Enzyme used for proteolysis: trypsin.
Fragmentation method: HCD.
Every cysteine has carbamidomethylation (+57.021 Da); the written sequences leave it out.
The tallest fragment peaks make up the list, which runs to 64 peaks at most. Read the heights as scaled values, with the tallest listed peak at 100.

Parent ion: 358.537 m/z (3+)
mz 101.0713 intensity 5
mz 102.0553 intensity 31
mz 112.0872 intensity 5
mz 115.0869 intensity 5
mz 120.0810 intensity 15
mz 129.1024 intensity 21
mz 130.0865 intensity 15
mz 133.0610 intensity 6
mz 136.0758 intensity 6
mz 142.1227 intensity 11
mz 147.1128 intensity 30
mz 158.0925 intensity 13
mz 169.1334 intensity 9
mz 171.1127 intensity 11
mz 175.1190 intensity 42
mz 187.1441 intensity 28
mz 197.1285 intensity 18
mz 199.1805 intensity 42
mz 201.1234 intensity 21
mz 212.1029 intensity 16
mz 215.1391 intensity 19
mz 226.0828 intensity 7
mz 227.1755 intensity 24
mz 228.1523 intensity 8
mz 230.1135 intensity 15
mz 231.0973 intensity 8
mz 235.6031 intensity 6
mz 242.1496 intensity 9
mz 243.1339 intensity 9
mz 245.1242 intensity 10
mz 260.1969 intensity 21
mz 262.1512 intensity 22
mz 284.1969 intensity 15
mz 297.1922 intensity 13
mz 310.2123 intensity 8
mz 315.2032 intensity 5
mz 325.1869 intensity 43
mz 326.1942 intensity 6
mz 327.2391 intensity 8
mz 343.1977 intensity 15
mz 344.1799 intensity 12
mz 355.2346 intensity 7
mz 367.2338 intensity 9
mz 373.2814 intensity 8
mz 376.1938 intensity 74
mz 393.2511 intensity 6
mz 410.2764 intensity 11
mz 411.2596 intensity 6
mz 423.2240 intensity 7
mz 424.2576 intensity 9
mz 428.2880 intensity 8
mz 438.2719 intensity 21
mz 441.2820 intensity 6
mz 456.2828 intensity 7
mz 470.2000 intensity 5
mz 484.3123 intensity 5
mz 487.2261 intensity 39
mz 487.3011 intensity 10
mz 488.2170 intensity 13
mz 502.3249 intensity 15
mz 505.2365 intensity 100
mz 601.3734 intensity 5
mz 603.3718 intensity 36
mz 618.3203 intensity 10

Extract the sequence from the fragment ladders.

A neutral mass of 1072.589 Da follows from the precursor at m/z 358.537 with charge 3+.

We read the y series from the C-terminus, starting from water plus a proton (19.018):
y1 175.1190: +156.1012 = R
y2 262.1512: +87.0322 = S
y3 376.1938: +114.0426 = N
y4 505.2365: +129.0427 = E
y5 618.3203: +113.0838 = L/I
Gap from the last y ion to MH+: 455.28 = a gap that this step does not resolve

Take a proton (1.007) as the start and read the b series from the N-terminus:
b2 227.1755: +226.1682 = tentatively L/I + L/I
b3 284.1969: +57.0214 = G
b4 355.2346: +71.0377 = A
b5 456.2828: +101.0482 = T

These singly charged ions give only part of the sequence: <226.1682>GATLENSR. Mass does not tell L from I, so L stands for either.

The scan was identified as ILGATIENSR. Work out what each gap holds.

226.1682 = IL (calculated 226.168)
Whole peptide: calculated 1072.588 Da, measured 1072.589.

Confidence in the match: 99%
Labelled peaks: immonium E = 102.06, immonium R-NH3 = 112.09, y1-NH3+ = 158.09, internal LG = 171.11, y1+ = 175.12, internal TI-CO = 187.14, internal TI-H2O = 197.13, a2+ = 199.18, internal GAT-H2O = 212.10, internal TI = 215.14, b2+ = 227.18, internal GAT = 230.11, internal LGA = 242.15, internal IE = 243.13, y2-NH3+ = 245.12, y2+ = 262.15, b3+ = 284.20, a4+ = 327.24, internal LGAT = 343.20, internal TIE = 344.18, b4+ = 355.23, y3+ = 376.19, a5+ = 428.29, b5-H2O+ = 438.27, b5+ = 456.28, y4-H2O+ = 487.23, y4+ = 505.24, y5+ = 618.32